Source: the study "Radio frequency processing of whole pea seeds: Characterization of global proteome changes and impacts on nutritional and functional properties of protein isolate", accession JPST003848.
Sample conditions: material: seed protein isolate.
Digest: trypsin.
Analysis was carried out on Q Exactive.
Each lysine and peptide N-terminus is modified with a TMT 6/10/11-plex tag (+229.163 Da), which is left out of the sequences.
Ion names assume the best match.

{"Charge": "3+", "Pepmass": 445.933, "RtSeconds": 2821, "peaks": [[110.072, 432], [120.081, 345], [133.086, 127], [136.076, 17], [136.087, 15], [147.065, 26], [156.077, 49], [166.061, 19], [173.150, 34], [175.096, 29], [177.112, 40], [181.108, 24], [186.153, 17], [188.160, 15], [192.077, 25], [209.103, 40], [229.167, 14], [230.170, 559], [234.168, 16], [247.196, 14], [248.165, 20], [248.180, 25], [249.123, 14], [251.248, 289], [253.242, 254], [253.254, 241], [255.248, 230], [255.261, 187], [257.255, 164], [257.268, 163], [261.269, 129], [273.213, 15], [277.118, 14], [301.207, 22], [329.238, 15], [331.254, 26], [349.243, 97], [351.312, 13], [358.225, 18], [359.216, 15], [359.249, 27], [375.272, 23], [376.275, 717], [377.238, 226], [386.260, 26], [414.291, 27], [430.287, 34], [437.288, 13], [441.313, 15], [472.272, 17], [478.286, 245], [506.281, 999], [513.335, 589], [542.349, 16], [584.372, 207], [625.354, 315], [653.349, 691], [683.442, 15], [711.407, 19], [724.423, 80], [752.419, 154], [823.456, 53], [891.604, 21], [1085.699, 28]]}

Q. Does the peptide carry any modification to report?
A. No.

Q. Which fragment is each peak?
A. 376.275 y1, 513.335 y2, 584.372 y3, 683.442 y4, 377.238 b1, 506.281 b2, 653.349 b3, 752.419 b4, 823.456 b5, 359.249 y1-NH3, 349.243 a1, 478.286 a2, 625.354 a3, 724.423 a4, 181.108 internal AH-CO, 209.103 internal AH, 249.123 internal EF-CO, 277.118 internal EF, 110.072 H immonium, 120.081 F immonium, 230.170 whole tag

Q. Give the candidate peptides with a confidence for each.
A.
#1 FEFVAHK, probability 99%

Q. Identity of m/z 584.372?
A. What appears at m/z 584.372 is y3, namely the last 3 residues (AHK), charge 1+.

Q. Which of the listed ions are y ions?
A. y1, y2, y3 and y4.

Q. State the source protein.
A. GOLD domain-containing protein (KIW84_020064, A0A9D4Y8P1, Pisum sativum), residues 87 to 93.